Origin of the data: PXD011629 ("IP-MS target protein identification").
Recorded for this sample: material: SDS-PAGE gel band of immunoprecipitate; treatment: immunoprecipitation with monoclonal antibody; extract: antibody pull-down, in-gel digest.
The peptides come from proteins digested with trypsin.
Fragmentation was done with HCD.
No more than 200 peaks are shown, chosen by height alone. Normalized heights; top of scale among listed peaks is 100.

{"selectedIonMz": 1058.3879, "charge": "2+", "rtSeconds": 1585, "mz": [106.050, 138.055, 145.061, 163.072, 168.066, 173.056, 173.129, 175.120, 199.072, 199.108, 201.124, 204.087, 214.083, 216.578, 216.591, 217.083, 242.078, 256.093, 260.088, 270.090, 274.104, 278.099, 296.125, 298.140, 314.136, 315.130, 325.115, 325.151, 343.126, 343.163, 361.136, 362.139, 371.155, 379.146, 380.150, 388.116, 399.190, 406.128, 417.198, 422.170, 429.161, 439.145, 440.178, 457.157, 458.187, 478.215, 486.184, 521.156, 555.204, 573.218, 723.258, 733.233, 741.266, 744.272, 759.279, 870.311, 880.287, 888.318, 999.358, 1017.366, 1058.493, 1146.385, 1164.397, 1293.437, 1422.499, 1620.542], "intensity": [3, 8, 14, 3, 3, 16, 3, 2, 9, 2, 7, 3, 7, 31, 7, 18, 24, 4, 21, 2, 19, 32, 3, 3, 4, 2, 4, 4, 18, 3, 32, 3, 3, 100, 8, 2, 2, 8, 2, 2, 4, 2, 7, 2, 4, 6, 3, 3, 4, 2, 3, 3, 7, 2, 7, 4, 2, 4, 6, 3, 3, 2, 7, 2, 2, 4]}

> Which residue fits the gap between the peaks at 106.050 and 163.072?
Taking the difference yields 57.022, in agreement with glycine (G), residue mass 57.021.

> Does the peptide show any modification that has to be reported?
Yes (oxidation on M11 and deamidation on N18).

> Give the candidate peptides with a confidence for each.
#1 SGPTDDGEEEM(+15.99)EEDTVTN(+0.98)GS, probability 98%

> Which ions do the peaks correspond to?
106.050	y1+
145.061	b2+
163.072	y2+
173.056	int. DG
173.129	int. TV-CO
199.072	int. TD-H2O
199.108	int. PT
201.124	int. TV
217.083	int. TD
256.093	int. TN(+0.98)G-H2O
260.088	y3-H2O+
274.104	int. TN(+0.98)G
278.099	y3+
296.125	int. PTD-H2O
314.136	int. PTD
325.151	b4-H2O+
343.163	b4+
361.136	y4-H2O+
362.139	y4-H2O+ isotope
371.155	int. GPTD
379.146	y4+
380.150	y4+ isotope
388.116	int. EEM(+15.99)-H2O
406.128	int. EEM(+15.99)
417.198	int. DTVT
429.161	int. PTDD
440.178	b5-H2O+
458.187	b5+
478.215	y5+
486.184	int. PTDDG
521.156	int. M(+15.99)EED
555.204	b6-H2O+
573.218	b6+
741.266	b8-H2O+
759.279	b8+
870.311	b9-H2O+
888.318	b9+
999.358	b10-H2O+
1017.366	b10+
1146.385	b11-H2O+
1164.397	b11+
1293.437	b12+
1422.499	b13+
1620.542	b15-H2O+